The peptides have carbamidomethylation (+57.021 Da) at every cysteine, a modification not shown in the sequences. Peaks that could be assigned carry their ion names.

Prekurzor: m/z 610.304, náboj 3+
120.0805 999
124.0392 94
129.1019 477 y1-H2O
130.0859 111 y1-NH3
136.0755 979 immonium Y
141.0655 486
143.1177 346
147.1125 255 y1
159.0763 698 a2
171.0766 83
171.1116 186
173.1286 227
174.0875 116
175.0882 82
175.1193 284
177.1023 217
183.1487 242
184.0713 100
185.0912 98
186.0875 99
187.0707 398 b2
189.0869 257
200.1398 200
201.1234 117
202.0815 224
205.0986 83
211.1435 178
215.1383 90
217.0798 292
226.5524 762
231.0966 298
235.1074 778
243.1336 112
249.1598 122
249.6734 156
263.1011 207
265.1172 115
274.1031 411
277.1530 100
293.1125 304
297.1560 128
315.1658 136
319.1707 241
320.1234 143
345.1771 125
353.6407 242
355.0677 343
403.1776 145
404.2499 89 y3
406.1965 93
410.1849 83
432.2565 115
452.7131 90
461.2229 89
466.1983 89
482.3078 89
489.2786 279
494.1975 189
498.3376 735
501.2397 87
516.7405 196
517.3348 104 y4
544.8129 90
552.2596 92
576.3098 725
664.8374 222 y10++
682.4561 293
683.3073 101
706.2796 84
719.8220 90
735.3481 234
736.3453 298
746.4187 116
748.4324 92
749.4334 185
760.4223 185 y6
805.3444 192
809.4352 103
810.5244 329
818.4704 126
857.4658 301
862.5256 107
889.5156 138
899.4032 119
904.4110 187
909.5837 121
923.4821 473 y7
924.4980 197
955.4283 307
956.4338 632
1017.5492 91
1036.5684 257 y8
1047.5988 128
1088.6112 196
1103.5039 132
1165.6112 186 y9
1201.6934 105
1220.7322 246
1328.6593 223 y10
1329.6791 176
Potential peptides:
- GENSIYEIYNELKEK (99%)
Modifications: none
Chemical formula: C81H125N19O29
Intensity explained: 20%
Bond coverage: 9 of 14
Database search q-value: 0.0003
Source protein: Polysaccharide biosynthesis protein (CBS1_08365, A0AAE5XDH3)
Species: Fervidobacterium changbaicum
Observed mass: 1827.890 Da
Order not fixed by the main ion series: G1-E2, N3-I5, N10-E11, K13-E14
Probable co-eluting peptide: IPGSDHPDVVQALPLLR/3 at m/z 609.68, with y1 175.12, b2 211.14, y4 498.34, y6 682.46, y7 810.52, y8 909.58, y11 1220.73, b13 1329.68

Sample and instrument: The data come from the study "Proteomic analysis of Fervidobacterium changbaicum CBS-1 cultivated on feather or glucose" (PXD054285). Sample from Fervidobacterium changbaicum. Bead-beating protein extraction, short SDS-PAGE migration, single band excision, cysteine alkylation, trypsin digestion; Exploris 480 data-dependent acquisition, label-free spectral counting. Peptides were produced with trypsin as the protease. Note that the instrument was Orbitrap Exploris 480.